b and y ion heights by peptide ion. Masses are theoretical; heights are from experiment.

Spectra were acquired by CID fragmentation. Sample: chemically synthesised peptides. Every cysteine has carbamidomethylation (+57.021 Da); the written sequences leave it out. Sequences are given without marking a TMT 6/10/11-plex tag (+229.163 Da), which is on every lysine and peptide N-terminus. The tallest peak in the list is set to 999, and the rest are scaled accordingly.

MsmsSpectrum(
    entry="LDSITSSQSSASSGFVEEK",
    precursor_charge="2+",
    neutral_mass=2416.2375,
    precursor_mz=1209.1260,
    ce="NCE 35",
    peaks=[(343.254,24,"b1"),(376.276,280,"y1"),(458.281,999,"b2"),(505.318,439,"y2"),(545.313,463,"b3"),(634.361,451,"y3"),(635.330,85,"y10²⁺"),(658.397,573,"b4"),(678.846,12,"y11²⁺"),(733.429,353,"y4"),(742.875,24,"y12²⁺"),(759.445,378,"b5"),(786.391,37,"y13²⁺"),(829.907,85,"y14²⁺"),(846.477,317,"b6"),(880.498,183,"y5"),(933.509,207,"b7"),(936.973,37,"y16²⁺"),(937.519,536,"y6"),(980.489,24,"y17²⁺"),(1024.551,548,"y7"),(1038.003,12,"y18²⁺"),(1061.568,487,"b8"),(1111.583,914,"y8"),(1148.600,390,"b9"),(1182.620,573,"y9"),(1235.632,219,"b10"),(1269.652,560,"y10"),(1306.669,317,"b11"),(1356.684,743,"y11"),(1393.701,231,"b12"),(1480.733,122,"b13"),(1484.743,244,"y12"),(1537.754,122,"b14"),(1571.775,414,"y13"),(1658.807,451,"y14"),(1684.823,280,"b15"),(1759.855,536,"y15"),(1783.891,231,"b16"),(1872.939,61,"y16"),(1912.934,256,"b17"),(1959.971,634,"y17")]
)

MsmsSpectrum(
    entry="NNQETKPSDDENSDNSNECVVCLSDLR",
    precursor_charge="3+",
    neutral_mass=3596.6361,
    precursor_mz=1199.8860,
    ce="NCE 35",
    peaks=[(344.213,10,"b1"),(403.230,40,"y3"),(458.256,130,"b2"),(561.276,20,"y9²⁺"),(586.315,80,"b3"),(587.335,270,"b6²⁺"),(603.346,90,"y5"),(625.797,20,"y10²⁺"),(679.377,10,"b8²⁺"),(715.357,60,"b4"),(736.891,769,"b9²⁺"),(763.377,220,"y6"),(794.404,549,"b10²⁺"),(816.405,70,"b5"),(840.869,10,"y14²⁺"),(858.926,80,"b11²⁺"),(862.445,120,"y7"),(915.947,170,"b12²⁺"),(959.463,30,"b13²⁺"),(961.514,100,"y8"),(1005.928,40,"y17²⁺"),(1016.977,919,"b14²⁺"),(1073.998,210,"b15²⁺"),(1117.514,70,"b16²⁺"),(1121.544,330,"y9"),(1164.471,40,"y20²⁺"),(1173.663,200,"b6"),(1174.536,140,"b17²⁺"),(1239.057,220,"b18²⁺"),(1250.587,50,"y10"),(1319.072,80,"b19²⁺"),(1364.630,70,"y11"),(1368.606,240,"b20²⁺"),(1391.626,50,"y22²⁺"),(1418.141,130,"b21²⁺"),(1442.150,100,"y23²⁺"),(1451.662,60,"y12"),(1472.775,70,"b9"),(1498.156,50,"b22²⁺"),(1554.698,120,"b23²⁺"),(1565.705,500,"y13"),(1587.802,140,"b10"),(1598.214,30,"b24²⁺"),(1627.722,80,"y26²⁺"),(1655.727,999,"b25²⁺"),(1680.732,90,"y14"),(1712.270,240,"b26²⁺"),(1767.764,50,"y15"),(1830.887,20,"b12"),(1881.807,50,"y16")]
)

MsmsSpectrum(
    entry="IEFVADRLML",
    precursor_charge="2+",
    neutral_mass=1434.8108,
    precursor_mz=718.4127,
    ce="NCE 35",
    peaks=[(263.142,45,"y2"),(343.254,295,"b1"),(472.297,477,"b2"),(530.803,749,"b7²⁺"),(532.328,976,"y4"),(547.289,68,"y9²⁺"),(587.345,522,"b8²⁺"),(619.365,726,"b3"),(647.354,91,"y5"),(652.865,999,"b9²⁺"),(789.471,227,"b5"),(817.460,182,"y7"),(904.498,954,"b6"),(964.528,500,"y8"),(1093.571,545,"y9")]
)

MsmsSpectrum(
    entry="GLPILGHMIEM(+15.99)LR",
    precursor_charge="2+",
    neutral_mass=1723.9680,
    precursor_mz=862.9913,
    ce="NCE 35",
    peaks=[(287.192,230,"b1"),(288.203,40,"y2"),(400.276,979,"b2"),(435.238,80,"y3"),(459.292,110,"b7²⁺"),(473.236,10,"y7²⁺"),(497.328,60,"b3"),(524.812,100,"b8²⁺"),(558.289,50,"y9²⁺"),(564.281,40,"y4"),(581.354,120,"b9²⁺"),(610.413,480,"b4"),(614.831,40,"y10²⁺"),(645.876,230,"b10²⁺"),(663.357,130,"y11²⁺"),(677.365,80,"y5"),(719.393,260,"b11²⁺"),(719.899,100,"y12²⁺"),(723.497,360,"b5"),(775.935,130,"b12²⁺"),(780.518,230,"b6"),(808.406,180,"y6"),(917.577,210,"b7"),(945.464,120,"y7"),(1002.486,400,"y8"),(1048.617,140,"b8"),(1115.570,260,"y9"),(1161.702,140,"b9"),(1228.654,30,"y10"),(1290.744,270,"b10"),(1325.707,999,"y11"),(1437.780,20,"b11"),(1438.791,60,"y12"),(1550.864,120,"b12")]
)

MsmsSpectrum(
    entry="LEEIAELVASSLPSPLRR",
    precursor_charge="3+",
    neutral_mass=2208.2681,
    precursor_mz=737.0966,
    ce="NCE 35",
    peaks=[(271.182,20,"y4²⁺"),(314.698,20,"y5²⁺"),(343.254,80,"b1"),(363.224,60,"y6²⁺"),(419.767,40,"y7²⁺"),(444.304,20,"y3"),(463.283,30,"y8²⁺"),(472.297,90,"b2"),(506.799,50,"y9²⁺"),(541.357,30,"y4"),(542.317,60,"y10²⁺"),(591.851,30,"y11²⁺"),(601.339,160,"b3"),(628.389,30,"y5"),(648.393,230,"y12²⁺"),(712.915,40,"y13²⁺"),(714.424,230,"b4"),(725.442,390,"y6"),(748.433,30,"y14²⁺"),(785.461,150,"b5"),(804.975,190,"y15²⁺"),(838.526,50,"y7"),(869.497,220,"y16²⁺"),(914.503,689,"b6"),(925.558,100,"y8"),(934.018,240,"y17²⁺"),(1012.590,60,"y9"),(1018.085,360,"b17²⁺"),(1027.587,999,"b7"),(1083.627,50,"y10"),(1126.656,90,"b8"),(1182.695,10,"y11"),(1197.693,50,"b9"),(1284.725,20,"b10")]
)

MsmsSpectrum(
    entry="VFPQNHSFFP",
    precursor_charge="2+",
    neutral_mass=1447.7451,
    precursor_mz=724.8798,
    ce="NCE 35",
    peaks=[(476.307,40,"b2"),(487.230,30,"y8²⁺"),(520.280,60,"b7²⁺"),(593.814,250,"b8²⁺"),(634.298,70,"y5"),(667.348,999,"b9²⁺"),(701.418,20,"b4"),(815.461,20,"b5"),(952.520,20,"b6")]
)